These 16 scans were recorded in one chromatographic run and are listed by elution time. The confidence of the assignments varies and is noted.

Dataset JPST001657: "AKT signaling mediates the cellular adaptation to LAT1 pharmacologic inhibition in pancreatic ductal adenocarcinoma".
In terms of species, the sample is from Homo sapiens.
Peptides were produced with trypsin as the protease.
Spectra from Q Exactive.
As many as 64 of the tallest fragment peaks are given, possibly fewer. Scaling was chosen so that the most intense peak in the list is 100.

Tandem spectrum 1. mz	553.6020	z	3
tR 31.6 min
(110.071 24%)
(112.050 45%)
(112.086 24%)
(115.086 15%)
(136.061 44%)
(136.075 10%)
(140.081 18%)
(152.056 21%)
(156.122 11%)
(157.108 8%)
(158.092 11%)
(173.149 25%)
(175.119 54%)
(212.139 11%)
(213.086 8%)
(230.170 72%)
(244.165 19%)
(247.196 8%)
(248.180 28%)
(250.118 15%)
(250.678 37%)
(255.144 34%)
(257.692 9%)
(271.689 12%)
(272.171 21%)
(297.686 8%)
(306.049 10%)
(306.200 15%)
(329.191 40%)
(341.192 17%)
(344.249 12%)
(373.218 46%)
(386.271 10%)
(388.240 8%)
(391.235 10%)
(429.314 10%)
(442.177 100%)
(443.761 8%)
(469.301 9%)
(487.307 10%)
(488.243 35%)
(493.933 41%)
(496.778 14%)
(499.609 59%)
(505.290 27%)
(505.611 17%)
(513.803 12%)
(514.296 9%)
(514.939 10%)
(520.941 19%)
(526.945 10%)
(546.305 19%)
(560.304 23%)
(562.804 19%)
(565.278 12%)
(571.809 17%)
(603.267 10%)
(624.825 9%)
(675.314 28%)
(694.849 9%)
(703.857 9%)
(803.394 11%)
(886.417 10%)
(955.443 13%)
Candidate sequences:
1) (tmt)-RRS(ph)M(ox)SIDDTPR, 0.98
Explained intensity: 28%
Bond coverage: 8 of 10
Order taken from the database: S3-M4, S5-I6
Annotation:
ion	m/z
y1	175.119
y2	272.171
y3	373.218
y4	488.243
y5	603.267
y7	803.394
b1	386.271
b2++	271.689
y1-H2O	157.108
y1-NH3	158.092
y2-NH3	255.144
b3-H3PO4++	306.200
parent-H3PO4+++	520.941
immonium R-NH3	112.086
intact tag	230.170

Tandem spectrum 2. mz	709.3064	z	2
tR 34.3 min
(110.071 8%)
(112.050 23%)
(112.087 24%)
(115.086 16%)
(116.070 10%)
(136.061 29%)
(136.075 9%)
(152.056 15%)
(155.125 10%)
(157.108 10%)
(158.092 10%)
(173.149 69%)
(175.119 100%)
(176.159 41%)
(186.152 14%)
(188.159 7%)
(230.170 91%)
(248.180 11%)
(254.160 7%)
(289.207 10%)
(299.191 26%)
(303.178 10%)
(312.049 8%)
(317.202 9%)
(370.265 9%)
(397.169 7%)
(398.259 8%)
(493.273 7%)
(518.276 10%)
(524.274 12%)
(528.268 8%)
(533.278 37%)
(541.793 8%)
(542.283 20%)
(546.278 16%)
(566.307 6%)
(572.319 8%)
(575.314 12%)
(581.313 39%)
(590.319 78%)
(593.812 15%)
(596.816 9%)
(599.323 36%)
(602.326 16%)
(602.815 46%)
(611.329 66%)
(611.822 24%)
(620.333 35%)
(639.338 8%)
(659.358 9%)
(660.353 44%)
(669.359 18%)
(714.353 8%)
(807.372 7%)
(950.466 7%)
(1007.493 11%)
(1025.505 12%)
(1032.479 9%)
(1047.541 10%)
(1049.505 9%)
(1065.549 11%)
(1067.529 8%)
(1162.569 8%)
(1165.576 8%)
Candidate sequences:
1) (tmt)-S(ph)VSSSS(ph)YRR, 0.40
2) (tmt)-S(ph)VSSS(ph)SYRR, 0.20
3) (tmt)-S(ph)VSSSSY(ph)RR, 0.05
Annotation, taking the likeliest candidate:
ion	m/z
y1	175.119
b1	397.169
y1-H2O	157.108
y1-NH3	158.092
b2-H3PO4	398.259
b4-H3PO4	572.319
b5-H3PO4	659.358
immonium R-NH3	112.087
immonium Y	136.075
intact tag	230.170

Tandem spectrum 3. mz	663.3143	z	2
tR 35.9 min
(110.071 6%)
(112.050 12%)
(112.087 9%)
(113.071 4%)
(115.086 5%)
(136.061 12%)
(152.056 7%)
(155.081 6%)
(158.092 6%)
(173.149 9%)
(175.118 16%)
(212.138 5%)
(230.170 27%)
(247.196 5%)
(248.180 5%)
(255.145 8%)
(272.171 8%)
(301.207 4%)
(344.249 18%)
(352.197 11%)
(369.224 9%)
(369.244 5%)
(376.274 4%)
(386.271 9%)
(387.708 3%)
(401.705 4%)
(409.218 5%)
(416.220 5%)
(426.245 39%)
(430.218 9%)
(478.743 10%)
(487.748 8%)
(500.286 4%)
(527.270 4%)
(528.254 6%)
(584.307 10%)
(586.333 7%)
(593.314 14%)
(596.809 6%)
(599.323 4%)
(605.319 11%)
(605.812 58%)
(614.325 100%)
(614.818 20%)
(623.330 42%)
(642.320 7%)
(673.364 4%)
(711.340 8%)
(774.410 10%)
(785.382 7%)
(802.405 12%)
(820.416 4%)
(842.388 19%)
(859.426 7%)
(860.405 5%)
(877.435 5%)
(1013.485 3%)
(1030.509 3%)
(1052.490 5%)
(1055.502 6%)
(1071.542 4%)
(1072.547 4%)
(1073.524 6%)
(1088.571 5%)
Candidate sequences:
1) (tmt)-RMS(ph)SEGPPR, 0.98
Explained intensity: 49%
Bond coverage: 6 of 8
Order taken from the database: M2-S3, S4-E5
Annotation:
ion	m/z
y1	175.118
y2	272.171
y3	369.224
y4	426.245
y6	642.320
b1	386.271
y1-NH3	158.092
y2-NH3	255.145
y3-NH3	352.197
y4-NH3	409.218
y7-H3PO4	711.340
y8-H3PO4	842.388
b2-NH3	500.286
b3-H3PO4	586.333
b4-H3PO4	673.364
b5-H3PO4	802.405
b5-H3PO4++	401.705
b6-H3PO4	859.426
b6-H3PO4++	430.218
b7-H3PO4++	478.743
b8-H3PO4++	527.270
parent-H3PO4++	614.325
int(GP)	155.081
immonium R-NH3	112.087
intact tag	230.170

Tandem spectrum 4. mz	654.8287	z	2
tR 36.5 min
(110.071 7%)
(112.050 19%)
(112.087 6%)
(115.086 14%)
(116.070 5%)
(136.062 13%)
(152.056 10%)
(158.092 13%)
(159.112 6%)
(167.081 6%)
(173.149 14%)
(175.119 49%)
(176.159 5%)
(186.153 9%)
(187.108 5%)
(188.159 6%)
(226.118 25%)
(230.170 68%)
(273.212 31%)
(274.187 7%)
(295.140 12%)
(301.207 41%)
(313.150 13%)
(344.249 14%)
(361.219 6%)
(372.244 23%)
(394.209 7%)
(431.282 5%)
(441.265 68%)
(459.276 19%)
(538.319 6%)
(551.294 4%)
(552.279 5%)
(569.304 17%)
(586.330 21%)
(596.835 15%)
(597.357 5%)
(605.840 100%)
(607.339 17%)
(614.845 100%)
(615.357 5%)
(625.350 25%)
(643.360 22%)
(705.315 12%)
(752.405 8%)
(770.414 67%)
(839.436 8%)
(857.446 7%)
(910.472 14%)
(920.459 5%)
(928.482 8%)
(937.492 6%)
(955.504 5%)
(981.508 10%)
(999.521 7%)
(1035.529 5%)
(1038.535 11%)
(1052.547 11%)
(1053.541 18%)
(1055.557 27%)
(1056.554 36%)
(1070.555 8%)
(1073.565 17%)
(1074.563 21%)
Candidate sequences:
1) (tmt)-AAS(ph)PSPQSVR, 0.98
Explained intensity: 57%
Bond coverage: 7 of 9
Order taken from the database: P4-S5, P6-Q7
Annotation:
ion	m/z
y1	175.119
y2	274.187
y3	361.219
y5	586.330
y7	770.414
b1	301.207
b2	372.244
y1-NH3	158.092
y5-NH3	569.304
y7-H2O	752.405
y8-H3PO4	839.436
y9-H3PO4	910.472
b3-H3PO4	441.265
b4-H3PO4	538.319
b5-H3PO4	625.350
b5-H2O	705.315
b8-H3PO4	937.492
a1	273.212
a2	344.249
parent-H3PO4++	605.840
int(SV-CO)	159.112
int(SV)	187.108
int(PQ)	226.118
int(SPQ-H2O)	295.140
int(SPQ)	313.150
immonium R-NH3	112.087
intact tag	230.170

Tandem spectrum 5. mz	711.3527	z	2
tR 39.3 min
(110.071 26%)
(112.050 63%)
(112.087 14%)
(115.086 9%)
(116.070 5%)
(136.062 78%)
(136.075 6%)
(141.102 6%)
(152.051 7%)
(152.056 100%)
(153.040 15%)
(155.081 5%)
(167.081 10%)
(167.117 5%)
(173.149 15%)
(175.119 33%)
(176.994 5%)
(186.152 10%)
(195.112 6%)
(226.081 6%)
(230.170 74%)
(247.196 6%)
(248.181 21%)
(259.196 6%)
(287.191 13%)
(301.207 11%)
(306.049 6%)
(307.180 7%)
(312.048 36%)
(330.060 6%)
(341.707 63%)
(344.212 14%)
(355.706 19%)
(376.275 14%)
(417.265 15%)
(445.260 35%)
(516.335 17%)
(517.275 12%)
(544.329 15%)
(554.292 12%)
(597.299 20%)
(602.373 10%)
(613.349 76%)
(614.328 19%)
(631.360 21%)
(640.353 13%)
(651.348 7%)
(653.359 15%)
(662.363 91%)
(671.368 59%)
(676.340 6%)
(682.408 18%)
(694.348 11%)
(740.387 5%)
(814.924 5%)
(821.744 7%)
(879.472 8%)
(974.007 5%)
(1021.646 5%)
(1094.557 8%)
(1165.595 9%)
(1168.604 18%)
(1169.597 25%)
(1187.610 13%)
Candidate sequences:
1) (tmt)-GGTVS(ph)PPPGTSR, 0.99
Explained intensity: 36%
Bond coverage: 7 of 11
Order taken from the database: S5-P6, P8-S11
Annotation:
ion	m/z
y1	175.119
y5	517.275
y6	614.328
b1	287.191
b2	344.212
b3	445.260
b4	544.329
y6-NH3	597.299
y7-NH3	694.348
y9-H3PO4	879.472
b5-H3PO4	613.349
a1	259.196
a3	417.265
a4	516.335
parent-H3PO4++	662.363
immonium R-NH3	112.087
intact tag	230.170

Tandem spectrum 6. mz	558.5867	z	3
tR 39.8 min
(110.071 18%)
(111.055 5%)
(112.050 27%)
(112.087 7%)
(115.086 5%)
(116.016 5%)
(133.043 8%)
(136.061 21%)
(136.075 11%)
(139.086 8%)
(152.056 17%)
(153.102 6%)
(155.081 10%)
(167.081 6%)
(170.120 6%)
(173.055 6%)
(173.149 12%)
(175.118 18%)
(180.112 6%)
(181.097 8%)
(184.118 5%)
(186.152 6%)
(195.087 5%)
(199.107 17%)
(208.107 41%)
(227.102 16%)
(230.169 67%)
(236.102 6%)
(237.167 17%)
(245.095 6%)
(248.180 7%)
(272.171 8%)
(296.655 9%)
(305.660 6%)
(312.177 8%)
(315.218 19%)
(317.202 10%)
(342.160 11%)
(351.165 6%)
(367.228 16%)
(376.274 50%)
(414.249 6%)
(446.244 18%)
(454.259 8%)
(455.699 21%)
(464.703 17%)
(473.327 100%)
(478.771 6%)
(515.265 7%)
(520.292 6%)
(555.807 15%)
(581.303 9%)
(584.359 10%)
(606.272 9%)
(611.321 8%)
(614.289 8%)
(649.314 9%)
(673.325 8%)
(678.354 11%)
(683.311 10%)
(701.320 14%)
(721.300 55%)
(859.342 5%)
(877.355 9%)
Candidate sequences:
1) (tmt)-SEC(cam)DSS(ph)PEPK(tmt), 0.90
2) (tmt)-SEC(cam)DS(ph)SPEPK(tmt), 0.10
Explained intensity: 39%
Bond coverage: 6 of 9
Order taken from the database: S5-E8
Annotation, taking the likeliest candidate:
ion	m/z
y1	376.274
y2	473.327
y2++	237.167
b1	317.202
b2	446.244
b3	606.272
b4	721.300
y3-H2O	584.359
b6-H3PO4	877.355
immonium C(cam)	133.043
intact tag	230.169

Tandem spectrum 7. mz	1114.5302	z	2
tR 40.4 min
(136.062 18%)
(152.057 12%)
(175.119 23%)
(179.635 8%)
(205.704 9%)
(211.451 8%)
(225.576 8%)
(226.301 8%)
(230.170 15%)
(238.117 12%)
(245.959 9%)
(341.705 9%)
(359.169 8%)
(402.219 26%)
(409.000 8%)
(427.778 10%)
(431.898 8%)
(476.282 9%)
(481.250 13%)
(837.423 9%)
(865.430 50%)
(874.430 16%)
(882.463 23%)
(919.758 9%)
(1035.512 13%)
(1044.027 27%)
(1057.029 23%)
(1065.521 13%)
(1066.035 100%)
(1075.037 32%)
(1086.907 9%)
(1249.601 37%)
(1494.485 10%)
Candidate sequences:
1) (tmt)-GNSRPGT(ph)PSAEGGSTSSTLR, 0.75
2) (tmt)-GNS(ph)RPGTPSAEGGSTSSTLR, 0.10
Annotation, taking the likeliest candidate:
ion	m/z
y1	175.119
y4	476.282
y9	865.430
y11	1065.521
y13	1249.601
intact tag	230.170

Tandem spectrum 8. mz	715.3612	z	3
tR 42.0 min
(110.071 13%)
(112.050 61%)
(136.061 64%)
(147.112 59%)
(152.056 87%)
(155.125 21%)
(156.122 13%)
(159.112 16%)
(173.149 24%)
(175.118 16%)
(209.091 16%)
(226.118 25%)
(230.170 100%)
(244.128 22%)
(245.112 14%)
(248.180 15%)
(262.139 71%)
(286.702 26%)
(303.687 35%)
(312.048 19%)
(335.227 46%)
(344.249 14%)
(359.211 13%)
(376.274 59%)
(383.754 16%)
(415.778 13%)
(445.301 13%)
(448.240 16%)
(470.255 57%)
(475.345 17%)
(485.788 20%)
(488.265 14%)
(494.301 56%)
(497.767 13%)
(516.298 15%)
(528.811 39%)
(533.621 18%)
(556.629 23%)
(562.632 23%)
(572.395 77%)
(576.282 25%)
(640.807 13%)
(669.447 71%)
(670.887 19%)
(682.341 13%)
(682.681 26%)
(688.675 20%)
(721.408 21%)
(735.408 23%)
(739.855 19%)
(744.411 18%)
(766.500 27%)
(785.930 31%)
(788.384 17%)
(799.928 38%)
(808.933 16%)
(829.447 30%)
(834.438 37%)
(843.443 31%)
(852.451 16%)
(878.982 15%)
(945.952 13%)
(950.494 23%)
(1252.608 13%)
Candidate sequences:
1) (tmt)-RHT(ph)SAEEEEPPPVK(tmt), 0.95
Explained intensity: 28%
Bond coverage: 5 of 13
Order taken from the database: R1-E9
Annotation:
ion	m/z
y1	376.274
y2	475.345
y3	572.395
y3++	286.702
y4	669.447
y4++	335.227
y5	766.500
y5++	383.754
b3-H3PO4++	303.687
b8-H3PO4++	576.282
b9-H3PO4++	640.807
immonium H	110.071
intact tag	230.170

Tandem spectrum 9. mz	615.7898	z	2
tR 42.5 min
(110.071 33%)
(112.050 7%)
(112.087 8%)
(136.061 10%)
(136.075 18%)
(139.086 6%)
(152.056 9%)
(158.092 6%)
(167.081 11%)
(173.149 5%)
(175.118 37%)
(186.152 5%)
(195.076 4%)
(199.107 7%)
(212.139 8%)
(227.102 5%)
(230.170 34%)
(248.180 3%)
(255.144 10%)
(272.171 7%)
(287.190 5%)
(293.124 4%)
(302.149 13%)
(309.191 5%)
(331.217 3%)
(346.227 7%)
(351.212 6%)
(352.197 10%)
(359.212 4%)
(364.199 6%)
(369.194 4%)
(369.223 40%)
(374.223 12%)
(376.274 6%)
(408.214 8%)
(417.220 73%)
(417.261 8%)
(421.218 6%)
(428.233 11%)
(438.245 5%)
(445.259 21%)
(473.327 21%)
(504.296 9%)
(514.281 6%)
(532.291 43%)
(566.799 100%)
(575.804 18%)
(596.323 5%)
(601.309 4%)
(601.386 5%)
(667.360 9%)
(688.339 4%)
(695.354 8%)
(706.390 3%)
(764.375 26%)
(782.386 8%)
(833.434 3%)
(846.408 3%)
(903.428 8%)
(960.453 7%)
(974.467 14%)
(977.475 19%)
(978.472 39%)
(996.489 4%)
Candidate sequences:
1) (tmt)-GSASYS(ph)PPR, 0.99
Explained intensity: 52%
Bond coverage: 8 of 8
Order taken from the database: none
Annotation:
ion	m/z
y1	175.118
y2	272.171
y3	369.223
b1	287.190
b2	374.223
b3	445.259
b4	532.291
b5	695.354
y1-NH3	158.092
y2-NH3	255.144
y3-H2O	351.212
y3-NH3	352.197
y4-H3PO4	438.245
y5-H3PO4	601.309
y6-H3PO4	688.339
y8-H3PO4	846.408
b4-H2O	514.281
b6-H3PO4	764.375
a2	346.227
a3	417.261
a4	504.296
a5	667.360
parent-H3PO4++	566.799
immonium R-NH3	112.087
immonium Y	136.075
intact tag	230.170

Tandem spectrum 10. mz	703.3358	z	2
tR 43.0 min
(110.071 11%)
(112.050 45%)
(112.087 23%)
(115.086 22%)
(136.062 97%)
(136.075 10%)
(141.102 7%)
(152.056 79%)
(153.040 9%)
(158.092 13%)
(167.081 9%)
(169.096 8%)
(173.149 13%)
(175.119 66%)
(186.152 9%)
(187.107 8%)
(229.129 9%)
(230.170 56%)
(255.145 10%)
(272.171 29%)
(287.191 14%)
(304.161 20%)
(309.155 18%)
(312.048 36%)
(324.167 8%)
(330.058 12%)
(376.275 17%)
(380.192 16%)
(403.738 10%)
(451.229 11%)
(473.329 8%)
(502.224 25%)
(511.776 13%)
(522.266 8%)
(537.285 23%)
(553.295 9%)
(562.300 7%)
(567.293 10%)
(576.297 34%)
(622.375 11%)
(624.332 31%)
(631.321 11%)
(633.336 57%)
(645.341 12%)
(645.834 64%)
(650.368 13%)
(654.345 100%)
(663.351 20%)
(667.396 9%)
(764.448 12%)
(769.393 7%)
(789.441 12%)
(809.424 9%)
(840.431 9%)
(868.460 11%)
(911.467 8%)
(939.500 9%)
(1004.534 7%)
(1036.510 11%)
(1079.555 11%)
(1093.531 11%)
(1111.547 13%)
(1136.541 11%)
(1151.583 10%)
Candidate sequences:
1) (tmt)-GYSIRS(ph)EER, 0.99
Explained intensity: 31%
Bond coverage: 6 of 8
Order taken from the database: Y2-S3, S6-E7
Annotation:
ion	m/z
y1	175.119
y2	304.161
b1	287.191
b3	537.285
b4	650.368
b5++	403.738
y1-NH3	158.092
y4-H3PO4	502.224
b5-NH3	789.441
b7-H3PO4	1004.534
b8-H3PO4++	567.293
a4	622.375
parent-H3PO4++	654.345
immonium R-NH3	112.087
immonium Y	136.075
intact tag	230.170

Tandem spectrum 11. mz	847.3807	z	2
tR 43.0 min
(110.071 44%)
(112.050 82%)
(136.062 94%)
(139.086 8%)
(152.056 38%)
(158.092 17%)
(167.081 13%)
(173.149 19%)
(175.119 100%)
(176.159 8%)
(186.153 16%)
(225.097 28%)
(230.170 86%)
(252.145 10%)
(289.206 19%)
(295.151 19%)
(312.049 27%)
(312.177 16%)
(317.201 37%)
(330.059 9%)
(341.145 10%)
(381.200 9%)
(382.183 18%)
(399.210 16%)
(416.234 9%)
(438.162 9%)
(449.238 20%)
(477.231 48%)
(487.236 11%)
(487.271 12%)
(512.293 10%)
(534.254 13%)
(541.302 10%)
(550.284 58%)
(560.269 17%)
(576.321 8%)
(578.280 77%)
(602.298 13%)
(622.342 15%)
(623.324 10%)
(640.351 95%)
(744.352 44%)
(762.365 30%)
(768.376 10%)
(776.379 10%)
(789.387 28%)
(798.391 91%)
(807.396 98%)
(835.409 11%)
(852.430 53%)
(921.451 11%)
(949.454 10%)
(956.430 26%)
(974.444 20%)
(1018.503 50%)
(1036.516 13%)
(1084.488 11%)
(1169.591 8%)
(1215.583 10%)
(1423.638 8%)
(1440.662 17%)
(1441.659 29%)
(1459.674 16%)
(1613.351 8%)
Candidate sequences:
1) (tmt)-SC(cam)TPS(ph)PDQISHR, 0.98
Explained intensity: 59%
Bond coverage: 9 of 11
Order taken from the database: P4-S5, P6-D7
Annotation:
ion	m/z
y1	175.119
y2	312.177
y3	399.210
y4	512.293
y5	640.351
y7	852.430
b1	317.201
b2	477.231
b3	578.280
y1-NH3	158.092
y2-NH3	295.151
y3-H2O	381.200
y3-NH3	382.183
y5-H2O	622.342
y5-NH3	623.324
y7-NH3	835.409
y8-H3PO4	921.451
y9-H3PO4	1018.503
b3-H2O	560.269
b5-H3PO4	744.352
b7-H3PO4	956.430
b8-H3PO4	1084.488
a1	289.206
a2	449.238
a3	550.284
parent-H3PO4++	798.391
int(SH)	225.097
int(PDQ)	341.145
immonium H	110.071
intact tag	230.170

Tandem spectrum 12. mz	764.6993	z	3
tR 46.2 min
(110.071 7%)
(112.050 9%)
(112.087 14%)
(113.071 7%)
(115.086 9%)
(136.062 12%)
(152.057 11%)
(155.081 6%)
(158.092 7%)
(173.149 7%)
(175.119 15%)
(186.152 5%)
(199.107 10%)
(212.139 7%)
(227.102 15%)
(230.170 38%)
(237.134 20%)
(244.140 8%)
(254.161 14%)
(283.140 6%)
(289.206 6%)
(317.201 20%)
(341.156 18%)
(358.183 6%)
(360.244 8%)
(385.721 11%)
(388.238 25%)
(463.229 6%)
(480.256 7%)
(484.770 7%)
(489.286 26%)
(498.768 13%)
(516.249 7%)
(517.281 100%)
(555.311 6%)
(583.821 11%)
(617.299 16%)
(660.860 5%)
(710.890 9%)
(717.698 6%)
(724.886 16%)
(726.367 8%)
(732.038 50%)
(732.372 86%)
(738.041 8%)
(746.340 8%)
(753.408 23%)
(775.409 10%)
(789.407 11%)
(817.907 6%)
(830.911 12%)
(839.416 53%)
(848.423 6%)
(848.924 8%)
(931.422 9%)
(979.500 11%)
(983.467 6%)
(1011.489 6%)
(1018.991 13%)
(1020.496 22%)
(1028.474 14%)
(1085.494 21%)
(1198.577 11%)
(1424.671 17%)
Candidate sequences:
1) (tmt)-SAEPRPELGPGQETGTNS(ph)R, 0.98
Explained intensity: 75%
Bond coverage: 11 of 18
Order taken from the database: P4-R5, P6-E7, P10-G11, T14-S18
Annotation:
ion	m/z
y1	175.119
b1	317.201
b2	388.238
b3	517.281
b5++	385.721
b7++	498.768
b8++	555.311
b9++	583.821
b11++	660.860
b12++	724.886
b13++	789.407
y1-NH3	158.092
y2-H3PO4	244.140
y3-H3PO4	358.183
y5-H3PO4	516.249
y6-H3PO4	617.299
y7-H3PO4	746.340
y9-H3PO4	931.422
y10-H3PO4	1028.474
y11-H3PO4	1085.494
y12-H3PO4	1198.577
y14-H3PO4	1424.671
y16-H3PO4++	839.416
b5-NH3	753.408
b7-NH3	979.500
a1	289.206
a2	360.244
a3	489.286
parent-H3PO4+++	732.038
int(GP)	155.081
int(EP-CO)	199.107
int(EP)	227.102
int(PR)	254.161
int(PGQ)	283.140
int(EPRP)	480.256
immonium R-NH3	112.087
intact tag	230.170
parent-H3PO4+++ isotope	732.372

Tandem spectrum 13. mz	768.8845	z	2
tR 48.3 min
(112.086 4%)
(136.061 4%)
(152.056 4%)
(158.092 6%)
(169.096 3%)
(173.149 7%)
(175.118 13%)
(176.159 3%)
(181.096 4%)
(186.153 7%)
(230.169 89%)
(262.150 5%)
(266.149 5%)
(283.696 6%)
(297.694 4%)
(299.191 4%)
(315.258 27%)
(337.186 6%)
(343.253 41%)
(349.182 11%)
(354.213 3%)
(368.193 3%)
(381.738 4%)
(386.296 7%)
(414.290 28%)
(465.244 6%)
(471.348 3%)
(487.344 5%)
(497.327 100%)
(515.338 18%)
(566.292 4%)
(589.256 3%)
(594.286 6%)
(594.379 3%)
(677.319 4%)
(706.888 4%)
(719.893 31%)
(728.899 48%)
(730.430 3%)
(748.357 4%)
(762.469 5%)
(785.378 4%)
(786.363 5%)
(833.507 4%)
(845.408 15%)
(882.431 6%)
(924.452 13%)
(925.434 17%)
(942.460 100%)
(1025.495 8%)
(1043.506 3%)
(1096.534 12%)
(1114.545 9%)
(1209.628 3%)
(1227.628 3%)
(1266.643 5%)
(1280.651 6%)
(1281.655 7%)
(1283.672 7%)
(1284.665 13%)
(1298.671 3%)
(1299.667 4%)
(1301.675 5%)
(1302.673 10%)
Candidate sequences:
1) (tmt)-LAT(ph)PPAAQESSR, 0.99
Explained intensity: 72%
Bond coverage: 9 of 11
Order taken from the database: A7-E9
Annotation:
ion	m/z
y1	175.118
y2	262.150
y3	349.182
y6	677.319
y7	748.357
y8	845.408
y9	942.460
b1	343.253
b2	414.290
y1-NH3	158.092
y5-NH3	589.256
y9-H2O	924.452
y9-NH3	925.434
y10-H3PO4	1025.495
y11-H3PO4	1096.534
b3-H3PO4	497.327
b4-H3PO4	594.379
b6-H3PO4	762.469
b7-H3PO4	833.507
a1	315.258
a2	386.296
parent-H3PO4++	719.893
int(PA)	169.096
int(PPA)	266.149
int(PPAA)	337.186
int(PAAQ)	368.193
int(PPAAQ)	465.244
int(PPAAQE)	594.286
immonium R-NH3	112.086
intact tag	230.169

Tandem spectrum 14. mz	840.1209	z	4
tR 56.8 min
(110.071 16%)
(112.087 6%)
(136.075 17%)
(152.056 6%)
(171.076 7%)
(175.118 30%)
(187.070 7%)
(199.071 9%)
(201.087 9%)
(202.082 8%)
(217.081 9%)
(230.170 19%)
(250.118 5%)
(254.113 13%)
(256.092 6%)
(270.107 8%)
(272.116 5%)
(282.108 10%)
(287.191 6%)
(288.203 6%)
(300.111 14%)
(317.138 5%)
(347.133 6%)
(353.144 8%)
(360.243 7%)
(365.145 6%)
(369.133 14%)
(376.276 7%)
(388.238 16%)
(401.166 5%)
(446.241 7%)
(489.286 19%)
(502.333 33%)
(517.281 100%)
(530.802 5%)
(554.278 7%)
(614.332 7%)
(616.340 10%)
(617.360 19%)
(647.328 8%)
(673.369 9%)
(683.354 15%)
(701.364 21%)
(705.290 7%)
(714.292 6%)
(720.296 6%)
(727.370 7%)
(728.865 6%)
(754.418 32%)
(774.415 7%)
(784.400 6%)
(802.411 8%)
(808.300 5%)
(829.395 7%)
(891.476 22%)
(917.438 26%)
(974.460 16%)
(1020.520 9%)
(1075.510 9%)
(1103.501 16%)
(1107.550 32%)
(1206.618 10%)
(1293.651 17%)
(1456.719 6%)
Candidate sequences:
1) (tmt)-GTEPSTDGETS(ph)EAESNYSVSEHHDTILR, 0.65
2) (tmt)-GTEPSTDGET(ph)SEAESNYSVSEHHDTILR, 0.30
3) (tmt)-GTEPSTDGETSEAES(ph)NYSVSEHHDTILR, 0.05
Annotation, taking the likeliest candidate:
ion	m/z
y1	175.118
y2	288.203
y4	502.333
y5	617.360
y6	754.418
y7	891.476
y7++	446.241
y8	1020.520
y9	1107.550
y9++	554.278
y10	1206.618
y11	1293.651
y11++	647.328
y12	1456.719
y12++	728.865
y14++	829.395
b1	287.191
b2	388.238
b3	517.281
b4	614.332
b5	701.364
b6	802.411
b7	917.438
b8	974.460
b9	1103.501
b5-H2O	683.354
b6-H2O	784.400
a2	360.243
a3	489.286
a5	673.369
a6	774.415
a9	1075.510
int(GE)	187.070
int(TD-H2O)	199.071
int(EA)	201.087
int(SN)	202.082
int(TD)	217.081
int(SNY-H2O)	347.133
int(SNY)	365.145
int(PSTD)	401.166
immonium H	110.071
immonium R-NH3	112.087
immonium Y	136.075
intact tag	230.170

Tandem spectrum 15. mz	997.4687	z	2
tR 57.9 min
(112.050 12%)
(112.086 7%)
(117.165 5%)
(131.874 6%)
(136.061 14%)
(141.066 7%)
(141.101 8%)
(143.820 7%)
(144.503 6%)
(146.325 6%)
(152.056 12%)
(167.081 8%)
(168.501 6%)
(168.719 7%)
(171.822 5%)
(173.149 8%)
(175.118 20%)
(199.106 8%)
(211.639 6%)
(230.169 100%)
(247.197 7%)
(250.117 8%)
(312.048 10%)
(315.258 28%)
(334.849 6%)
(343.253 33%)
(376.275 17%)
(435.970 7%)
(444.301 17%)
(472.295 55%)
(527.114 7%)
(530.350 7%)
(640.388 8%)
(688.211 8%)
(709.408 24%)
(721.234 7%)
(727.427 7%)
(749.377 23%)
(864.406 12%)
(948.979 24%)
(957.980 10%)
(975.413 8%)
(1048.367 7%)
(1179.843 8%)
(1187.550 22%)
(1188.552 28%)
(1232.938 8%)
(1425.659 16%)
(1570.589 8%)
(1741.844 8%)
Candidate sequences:
1) (tmt)-LEPAS(ph)PPEDTSAEVSR, 0.90
Explained intensity: 54%
Bond coverage: 7 of 15
Order taken from the database: P3-A4, P6-E8, T10-S15
Annotation:
ion	m/z
y1	175.118
y7	749.377
y8	864.406
y11	1187.550
b1	343.253
b2	472.295
b4	640.388
b5-H3PO4	709.408
a1	315.258
a2	444.301
immonium R-NH3	112.086
intact tag	230.169
y11 isotope	1188.552

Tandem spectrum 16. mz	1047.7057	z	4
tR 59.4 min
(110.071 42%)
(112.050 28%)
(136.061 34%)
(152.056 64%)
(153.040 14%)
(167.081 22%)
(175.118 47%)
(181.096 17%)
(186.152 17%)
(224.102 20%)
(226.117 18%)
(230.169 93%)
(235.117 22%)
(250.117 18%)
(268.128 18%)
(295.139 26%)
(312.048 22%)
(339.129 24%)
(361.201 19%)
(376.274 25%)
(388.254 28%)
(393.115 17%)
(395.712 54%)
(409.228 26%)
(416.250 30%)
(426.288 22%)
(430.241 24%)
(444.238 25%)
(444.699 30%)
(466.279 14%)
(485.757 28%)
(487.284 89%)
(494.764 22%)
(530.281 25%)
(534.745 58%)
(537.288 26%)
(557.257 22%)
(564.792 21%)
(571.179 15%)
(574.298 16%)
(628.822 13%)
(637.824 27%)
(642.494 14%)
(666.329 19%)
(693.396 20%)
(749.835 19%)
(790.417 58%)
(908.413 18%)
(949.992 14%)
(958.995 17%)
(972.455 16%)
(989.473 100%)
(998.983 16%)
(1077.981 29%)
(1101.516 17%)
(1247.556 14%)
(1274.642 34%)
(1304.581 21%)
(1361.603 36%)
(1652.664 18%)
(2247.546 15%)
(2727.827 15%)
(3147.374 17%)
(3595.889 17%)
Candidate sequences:
1) (tmt)-WAPHS(ph)PTASQPQS(ph)PGDPTSLEEHGGEEPPEEQPHR, 0.90
Explained intensity: 59%
Bond coverage: 14 of 34
Order taken from the database: P3-H4, P6-D16, P17-E22, P28-E30, P33-H34
Annotation:
ion	m/z
y1	175.118
y3	409.228
y4	537.288
y5	666.329
y8	989.473
y10	1247.556
y11	1304.581
y12	1361.603
y13++	749.835
y19++	1077.981
b1	416.250
b2	487.284
b4++	361.201
b5++	444.699
y8-NH3	972.455
b5-H3PO4	790.417
b5-H3PO4++	395.712
b6-H3PO4++	444.238
b7-H3PO4++	494.764
b7-H2O++	534.745
b8-H3PO4++	530.281
b10-H3PO4	1274.642
b10-H3PO4++	637.824
a1	388.254
int(QP)	226.117
int(PH)	235.117
int(PQS(ph))	393.115
immonium H	110.071
intact tag	230.169